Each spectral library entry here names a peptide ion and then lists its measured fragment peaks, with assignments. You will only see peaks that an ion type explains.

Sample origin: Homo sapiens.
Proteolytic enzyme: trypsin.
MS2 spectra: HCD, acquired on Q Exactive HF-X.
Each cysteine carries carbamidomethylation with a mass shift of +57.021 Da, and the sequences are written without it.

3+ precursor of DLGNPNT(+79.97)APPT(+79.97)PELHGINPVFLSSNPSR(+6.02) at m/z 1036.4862
201.124 <17> = a2
212.104 <12> = int. NP
229.118 <16> = b2
286.141 <7> = b3
365.225 <6> = y3
376.128 <15> = int. PPT(+79.97)
393.116 <7> = int. PNT(+79.97)
400.183 <10> = b4
464.152 <5> = int. PNT(+79.97)A
497.237 <4> = b5
566.300 <5> = y5
602.226 <4> = int. PPT(+79.97)PE
653.331 <14> = y6
694.321 <8> = b7-98
715.306 <5> = int. PPT(+79.97)PEL
765.353 <32> = b8-98
765.915 <8> = y14^2
766.416 <17> = y7
822.457 <8> = y15^2
863.325 <7> = b8
913.487 <22> = y8
935.502 <35> = y17^2
977.021 <42> = y18-98^2
1025.548 <9> = y19-98^2
1074.074 <60> = y20-98^2
1109.604 <43> = y10
1114.057 <8> = y20-18^2
1123.065 <100> = y20^2
1158.577 <6> = y21^2
1200.106 <9> = y22-98^2
1223.652 <30> = y11
1305.654 <6> = y24-98^2
1336.749 <6> = y12
1393.756 <29> = y13
1530.819 <13> = y14
1643.900 <6> = y15
1869.999 <17> = y17
Certainty: 0.99

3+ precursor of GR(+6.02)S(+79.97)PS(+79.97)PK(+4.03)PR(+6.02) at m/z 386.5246
203.124 <7> = b2-17
220.151 <12> = b2
230.181 <8> = int. PK(+4.03)
254.186 <54> = y4^2
261.166 <5> = y2-17
277.117 <3> = b5-98^2
278.193 <97> = y2
288.697 <4> = y5-98^2
289.172 <53> = b3-98
337.226 <28> = y6-98^2
353.865 <100> = prec-98^3
359.154 <8> = a3
370.122 <8> = b3-17
391.701 <3> = b7-98^2
410.313 <19> = y3
420.723 <3> = y7-98^2
507.366 <18> = y4
553.224 <26> = b5-98
576.389 <7> = y5-98
Certainty: 0.99